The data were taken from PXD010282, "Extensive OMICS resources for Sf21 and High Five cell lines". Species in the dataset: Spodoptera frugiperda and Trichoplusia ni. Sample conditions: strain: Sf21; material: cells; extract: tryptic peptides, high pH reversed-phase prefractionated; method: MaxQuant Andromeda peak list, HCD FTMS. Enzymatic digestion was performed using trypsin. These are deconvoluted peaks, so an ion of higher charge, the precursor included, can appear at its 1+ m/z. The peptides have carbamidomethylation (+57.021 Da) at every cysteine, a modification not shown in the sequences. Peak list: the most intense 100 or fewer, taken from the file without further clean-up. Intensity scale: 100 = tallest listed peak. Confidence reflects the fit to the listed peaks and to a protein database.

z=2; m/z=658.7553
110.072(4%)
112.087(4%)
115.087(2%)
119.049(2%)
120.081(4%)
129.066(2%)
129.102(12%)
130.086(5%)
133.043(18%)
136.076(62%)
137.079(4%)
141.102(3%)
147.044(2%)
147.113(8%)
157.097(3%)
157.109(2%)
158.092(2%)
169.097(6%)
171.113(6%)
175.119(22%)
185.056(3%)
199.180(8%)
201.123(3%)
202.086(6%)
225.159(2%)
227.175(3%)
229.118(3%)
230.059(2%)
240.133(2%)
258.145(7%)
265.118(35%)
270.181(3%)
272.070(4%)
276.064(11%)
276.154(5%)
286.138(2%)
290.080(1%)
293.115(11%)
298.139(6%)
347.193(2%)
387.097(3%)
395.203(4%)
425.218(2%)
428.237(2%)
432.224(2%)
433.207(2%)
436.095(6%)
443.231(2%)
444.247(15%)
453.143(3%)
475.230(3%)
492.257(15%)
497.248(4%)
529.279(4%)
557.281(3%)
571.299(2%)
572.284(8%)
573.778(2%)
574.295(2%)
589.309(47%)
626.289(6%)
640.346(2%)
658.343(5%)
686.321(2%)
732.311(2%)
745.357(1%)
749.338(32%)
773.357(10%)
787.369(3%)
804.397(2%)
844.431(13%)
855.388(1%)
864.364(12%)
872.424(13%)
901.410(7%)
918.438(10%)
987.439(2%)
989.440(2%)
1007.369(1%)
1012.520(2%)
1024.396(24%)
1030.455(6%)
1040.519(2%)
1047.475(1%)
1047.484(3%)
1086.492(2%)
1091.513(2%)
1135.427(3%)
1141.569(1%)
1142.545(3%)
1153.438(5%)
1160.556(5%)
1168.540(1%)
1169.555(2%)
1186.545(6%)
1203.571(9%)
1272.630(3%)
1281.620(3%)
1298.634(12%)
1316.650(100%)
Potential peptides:
1) YECDCPPGYR	0.99
PTMs: only the fixed ones; Calculated monoisotopic mass: 1315.4962 Da; Mass error: -0.1 ppm; Intensity explained: 44%; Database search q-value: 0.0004
Marked peaks: 175.119 = y1 | 395.203 = y3 | 492.257 = y4 | 589.309 = y5 | 749.338 = y6 | 864.364 = y7 | 1024.396 = y8 | 1153.438 = y9 | 293.115 = b2 | 453.143 = b3 | 157.109 = y1-H2O | 158.092 = y1-NH3 | 475.230 = y4-NH3 | 572.284 = y5-NH3 | 732.311 = y6-NH3 | 1007.369 = y8-NH3 | 1135.427 = y9-H2O | 265.118 = a2 | 436.095 = int(CDC) | 112.087 = imm R-NH3 | 133.043 = imm C(cam) | 136.076 = imm Y | 137.079 = imm Y iso1